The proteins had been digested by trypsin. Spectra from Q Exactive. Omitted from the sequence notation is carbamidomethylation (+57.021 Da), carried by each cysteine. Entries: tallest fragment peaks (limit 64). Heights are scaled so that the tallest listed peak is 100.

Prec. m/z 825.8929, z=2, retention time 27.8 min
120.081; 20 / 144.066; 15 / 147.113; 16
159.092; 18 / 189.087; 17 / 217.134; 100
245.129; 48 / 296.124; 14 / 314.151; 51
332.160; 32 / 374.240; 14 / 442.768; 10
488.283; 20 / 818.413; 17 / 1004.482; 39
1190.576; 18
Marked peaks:
mz,ion
147.113,y1 +K
374.240,y3 +NL
488.283,y4 +N
818.413,y7 +SGW
1004.482,y9 +GE
1190.576,y11 +SV
296.124,b3-H2O
189.087,a2
217.134,PF-CO internal
245.129,PF internal
314.151,PFS-H2O internal
332.160,PFS internal
120.081,immonium F
159.092,immonium W
Possible sequences:
  DTPFSVGESGWNNLK | probable
Modifications: none
Chemical formula: C73H107N19O25
Bonds covered: 6 of 14
Neutral mass: 1649.771 Da
Order taken from the database: D1-F4, S5-V6, G7-E8, S9-W11, N13-L14